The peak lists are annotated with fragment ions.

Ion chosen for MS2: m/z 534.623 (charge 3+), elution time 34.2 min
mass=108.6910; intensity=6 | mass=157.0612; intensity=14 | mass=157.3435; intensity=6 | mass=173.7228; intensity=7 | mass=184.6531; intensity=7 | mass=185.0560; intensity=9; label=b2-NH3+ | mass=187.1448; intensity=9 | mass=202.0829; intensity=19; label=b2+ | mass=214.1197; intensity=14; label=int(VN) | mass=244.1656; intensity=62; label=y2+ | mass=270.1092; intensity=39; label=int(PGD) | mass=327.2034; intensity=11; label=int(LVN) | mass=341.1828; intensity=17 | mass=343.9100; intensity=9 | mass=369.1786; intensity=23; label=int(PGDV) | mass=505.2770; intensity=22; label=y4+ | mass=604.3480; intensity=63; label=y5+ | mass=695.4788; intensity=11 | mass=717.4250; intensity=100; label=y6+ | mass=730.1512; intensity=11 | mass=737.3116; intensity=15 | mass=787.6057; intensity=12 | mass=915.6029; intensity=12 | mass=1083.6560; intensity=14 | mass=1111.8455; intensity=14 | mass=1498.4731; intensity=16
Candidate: SNPGDVTTILVNFPK 90%
Formula: C72H116N18O23 | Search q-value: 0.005 | Source protein: Twinarginine translocation pathway protein, putative (ACA1_068450, L8HFQ2)

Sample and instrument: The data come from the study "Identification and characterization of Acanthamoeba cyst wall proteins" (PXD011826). Source organism: Acanthamoeba castellanii str. Neff. Peptides were produced with trypsin as the protease.